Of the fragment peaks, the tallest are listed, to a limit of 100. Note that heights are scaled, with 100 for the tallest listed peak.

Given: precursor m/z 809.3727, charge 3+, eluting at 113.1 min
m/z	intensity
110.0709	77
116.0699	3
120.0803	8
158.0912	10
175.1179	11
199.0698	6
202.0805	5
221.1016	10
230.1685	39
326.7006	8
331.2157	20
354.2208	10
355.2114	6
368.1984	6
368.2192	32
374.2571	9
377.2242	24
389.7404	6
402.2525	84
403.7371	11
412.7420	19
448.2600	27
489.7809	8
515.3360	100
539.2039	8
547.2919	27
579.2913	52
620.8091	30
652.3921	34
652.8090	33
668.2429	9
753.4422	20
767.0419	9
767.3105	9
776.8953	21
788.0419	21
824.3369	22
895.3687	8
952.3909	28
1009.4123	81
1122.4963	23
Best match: (tmt)-TAIHTAAM(ox)DM(ox)LGGAGVESQC(mmts)R (confidence 0.99)
Mods: a TMT 6/10/11-plex tag on the N-terminus, oxidation on M8, oxidation on M10 and methylthio (MMTS) blocking on C20; Calculated mass: 2425.1061 Da; Cleavages seen: 17 of 20; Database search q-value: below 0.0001; Observed mass: 2425.096 Da; Residues the ladder does not order: M8-D9, S18-C20
Ions assigned: 110.0709: H immonium, 158.0912: y1-NH3, 175.1179: y1, 230.1685: intact tag, 326.7006: b4²⁺, 331.2157: b1, 368.2192: b5-H2O²⁺, 374.2571: a2, 377.2242: b5²⁺, 402.2525: b2, 403.7371: b6-H2O²⁺, 412.7420: b6²⁺, 448.2600: b7²⁺, 515.3360: b3, 539.2039: y4, 579.2913: b9²⁺, 652.3921: b4, 652.8090: b10²⁺, 668.2429: y5, 753.4422: b5, 767.3105: y6, 788.0419: parent-CH4SO³⁺, 824.3369: y7, 895.3687: y8, 952.3909: y9, 1009.4123: y10, 1122.4963: y11

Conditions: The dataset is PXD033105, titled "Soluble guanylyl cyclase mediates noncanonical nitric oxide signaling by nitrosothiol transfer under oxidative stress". Species in the dataset: Mus musculus and Rattus norvegicus. For digestion, trypsin was used. Mass spectrometer: Q Exactive HF.